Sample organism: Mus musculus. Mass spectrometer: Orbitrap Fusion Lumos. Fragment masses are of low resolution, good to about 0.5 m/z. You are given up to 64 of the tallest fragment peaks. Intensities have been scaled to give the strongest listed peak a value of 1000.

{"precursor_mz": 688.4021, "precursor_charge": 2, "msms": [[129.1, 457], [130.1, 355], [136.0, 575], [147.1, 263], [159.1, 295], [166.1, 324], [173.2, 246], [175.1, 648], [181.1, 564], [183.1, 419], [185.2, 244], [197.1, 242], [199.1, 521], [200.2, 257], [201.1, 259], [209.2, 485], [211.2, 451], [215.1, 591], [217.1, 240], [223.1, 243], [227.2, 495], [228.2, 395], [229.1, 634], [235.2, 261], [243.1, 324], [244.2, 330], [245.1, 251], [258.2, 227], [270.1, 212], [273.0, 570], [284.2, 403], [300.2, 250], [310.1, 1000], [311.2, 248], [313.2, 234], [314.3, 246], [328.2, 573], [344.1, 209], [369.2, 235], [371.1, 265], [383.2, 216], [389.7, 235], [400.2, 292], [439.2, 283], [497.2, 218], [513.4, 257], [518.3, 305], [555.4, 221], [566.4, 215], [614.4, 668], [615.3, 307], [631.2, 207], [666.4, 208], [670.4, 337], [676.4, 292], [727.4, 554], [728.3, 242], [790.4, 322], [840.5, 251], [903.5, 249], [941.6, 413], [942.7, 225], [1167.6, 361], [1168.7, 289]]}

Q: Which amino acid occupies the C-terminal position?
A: K = lysine.

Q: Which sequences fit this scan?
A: [-17.0265]-QPPETLLTLRPK
Estimated probability: 0.99
Competing matches: none in contention

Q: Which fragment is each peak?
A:
- y_1-18, 129.1
- y_1, 147.1
- a_2, 181.1
- b_2, 209.2
- y_2, 244.2
- y_3-17, 383.2
- y_3, 400.2
- y_4, 513.4
- b_5-18, 518.3
- y_5, 614.4
- y_5 M+1, 615.3
- y_6, 727.4
- y_6 M+1, 728.3
- y_7, 840.5
- y_8, 941.6
- y_8 M+1, 942.7
- y_10, 1167.6
- y_10 M+1, 1168.7

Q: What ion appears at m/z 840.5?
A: The annotation at m/z 840.5 is y_7, which stands for the last 7 residues (LLTLRPK), charge 1+.

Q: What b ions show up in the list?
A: b2.

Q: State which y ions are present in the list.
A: y1, y2, y3, y4, y5, y6, y7, y8 and y10.

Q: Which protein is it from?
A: Up-regulator of cell proliferation (Urgcp, Q5NCI0), residues 584 to 595.